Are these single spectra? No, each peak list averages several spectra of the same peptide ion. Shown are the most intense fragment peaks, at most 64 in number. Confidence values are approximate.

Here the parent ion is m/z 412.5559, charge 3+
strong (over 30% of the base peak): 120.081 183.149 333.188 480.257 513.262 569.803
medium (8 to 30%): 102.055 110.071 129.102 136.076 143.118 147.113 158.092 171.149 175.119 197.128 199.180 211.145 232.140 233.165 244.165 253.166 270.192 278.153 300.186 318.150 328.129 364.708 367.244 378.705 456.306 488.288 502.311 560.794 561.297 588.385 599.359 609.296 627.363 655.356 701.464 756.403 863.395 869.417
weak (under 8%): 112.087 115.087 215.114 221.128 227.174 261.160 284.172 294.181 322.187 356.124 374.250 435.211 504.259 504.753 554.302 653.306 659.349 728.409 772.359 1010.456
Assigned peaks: imm E (102.055) | imm R-NH3 (112.087) | imm F (120.081) | imm Y (136.076) | y1-NH3 (158.092) | y1 (175.119) | a2 (183.149) | b2 (211.145) | y2-NH3 (215.114) | y2 (232.140) | internal IR (270.192) | y3 (333.188) | b3 (367.244) | b6²⁺ (378.705) | y7²⁺ (435.211) | y4 (480.257) | y8-H2O²⁺ (504.259) | y8-NH3²⁺ (504.753) | y8²⁺ (513.262) | y9-H2O²⁺ (560.794) | y9-NH3²⁺ (561.297) | y9²⁺ (569.803) | a5 (599.359) | y5 (609.296) | b5 (627.363) | a6 (728.409) | b6 (756.403) | y6 (772.359) | y7 (869.417)
Best hit: PIRPYEFTGR
Match confidence: high, 99%
Chemical formula: C57H86N16O15
Theoretical neutral mass: 1234.6459 Da
Backbone bonds with an ion: 9 of 9
Protein: Sulfite reductase [NADPH] hemoprotein beta-component (cysI, P17846)

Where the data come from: The sample material stems from Escherichia coli. Precursors were fragmented using HCD.